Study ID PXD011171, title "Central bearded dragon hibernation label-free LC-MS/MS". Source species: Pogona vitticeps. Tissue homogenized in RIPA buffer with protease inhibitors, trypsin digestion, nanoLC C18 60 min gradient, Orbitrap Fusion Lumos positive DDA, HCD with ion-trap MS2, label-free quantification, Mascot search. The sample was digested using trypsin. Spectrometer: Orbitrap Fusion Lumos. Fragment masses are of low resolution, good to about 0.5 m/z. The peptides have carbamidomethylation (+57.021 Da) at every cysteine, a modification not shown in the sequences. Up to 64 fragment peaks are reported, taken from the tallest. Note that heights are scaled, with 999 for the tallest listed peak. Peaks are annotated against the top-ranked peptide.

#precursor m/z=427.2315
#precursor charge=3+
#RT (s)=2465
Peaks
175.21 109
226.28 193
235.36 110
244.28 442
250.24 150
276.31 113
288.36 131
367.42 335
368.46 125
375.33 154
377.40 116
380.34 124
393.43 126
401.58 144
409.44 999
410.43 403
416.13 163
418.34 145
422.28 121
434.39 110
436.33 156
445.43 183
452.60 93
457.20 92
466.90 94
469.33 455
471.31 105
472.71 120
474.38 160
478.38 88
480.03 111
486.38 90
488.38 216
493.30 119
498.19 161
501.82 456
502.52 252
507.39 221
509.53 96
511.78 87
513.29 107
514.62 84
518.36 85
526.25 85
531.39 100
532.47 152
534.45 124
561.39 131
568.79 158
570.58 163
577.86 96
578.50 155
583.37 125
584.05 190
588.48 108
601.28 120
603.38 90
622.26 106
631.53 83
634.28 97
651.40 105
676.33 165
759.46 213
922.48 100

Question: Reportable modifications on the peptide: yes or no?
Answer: No.

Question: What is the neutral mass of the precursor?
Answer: From (m/z − 1.00728) × 3 we get 1278.673 Da.

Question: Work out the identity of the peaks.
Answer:
| m/z | ion |
|---|---|
| 244.28 | y2 +PK |
| 469.33 | y4 +PQ |
| 367.42 | y6++ +YT |
| 445.43 | y7++ +R |
| 501.82 | y8++ +L |
| 583.37 | y9++ +Y |
| 250.24 | a2 |

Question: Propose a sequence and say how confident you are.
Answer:
1. NYLRYTPQPK (confidence 99%)

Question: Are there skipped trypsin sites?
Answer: 1, after R4.

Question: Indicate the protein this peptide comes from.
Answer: Peroxiredoxin-6 (PRDX6, A0A6J0U2T5), residues 215 to 224.

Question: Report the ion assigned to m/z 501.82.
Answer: m/z 501.82, ion y8++, the last 8 residues (LRYTPQPK), charge 2+.

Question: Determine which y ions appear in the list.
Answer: y2, y4, y6, y7, y8 and y9.